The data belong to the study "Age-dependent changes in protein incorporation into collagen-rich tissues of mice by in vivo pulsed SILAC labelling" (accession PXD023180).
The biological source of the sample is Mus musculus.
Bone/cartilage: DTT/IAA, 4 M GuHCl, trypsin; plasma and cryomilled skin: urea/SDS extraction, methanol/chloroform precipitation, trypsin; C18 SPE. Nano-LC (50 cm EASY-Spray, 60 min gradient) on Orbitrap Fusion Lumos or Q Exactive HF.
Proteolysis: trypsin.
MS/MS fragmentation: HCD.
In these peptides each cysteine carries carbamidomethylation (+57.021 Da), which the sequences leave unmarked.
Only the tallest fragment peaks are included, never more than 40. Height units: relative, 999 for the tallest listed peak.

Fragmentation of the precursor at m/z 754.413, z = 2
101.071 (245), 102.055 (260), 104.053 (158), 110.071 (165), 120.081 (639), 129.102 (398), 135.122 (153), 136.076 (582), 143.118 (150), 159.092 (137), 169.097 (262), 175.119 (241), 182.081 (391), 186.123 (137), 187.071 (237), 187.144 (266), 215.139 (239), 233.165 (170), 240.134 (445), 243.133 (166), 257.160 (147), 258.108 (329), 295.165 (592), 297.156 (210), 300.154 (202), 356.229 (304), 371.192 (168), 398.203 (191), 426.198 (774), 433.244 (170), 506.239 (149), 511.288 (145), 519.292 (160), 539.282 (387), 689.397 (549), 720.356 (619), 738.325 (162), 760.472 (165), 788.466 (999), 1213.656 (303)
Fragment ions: {"y_1": 182.081, "y_2": 295.165, "y_7": 720.356, "b_3": 257.160, "b_4": 356.229, "b_5": 519.292, "b_7": 689.397, "b_8": 788.466, "b_13": 1213.656, "b_3-NH3": 240.134, "a_2": 101.071, "a_8": 760.472, "int PA": 169.097, "int GK": 186.123, "int GE": 187.071, "int EL-CO": 215.139, "int EL": 243.133, "int AGE": 258.108, "int PAAG": 297.156, "int GEL": 300.154, "int AGEL": 371.192, "int PAAGE": 426.198, "int VYGL": 433.244, "int PAAGEL": 539.282, "Imm-E": 102.055, "Imm-Y": 136.076}
Best match: AGKVYGLVPAAGELY
Match confidence: 0.99
Modifications: none
Molecular formula: C71H110N16O20
Theoretical neutral mass: 1506.8082 Da
Matched intensity: 74%
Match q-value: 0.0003
Protein: Melanotransferrin (Meltf, Q9R0R1)
Protein positions: 428-442
Specificity: one end was not made by the enzyme
Order not shown by the fragments: A1-K3, G6-L7, P9-E13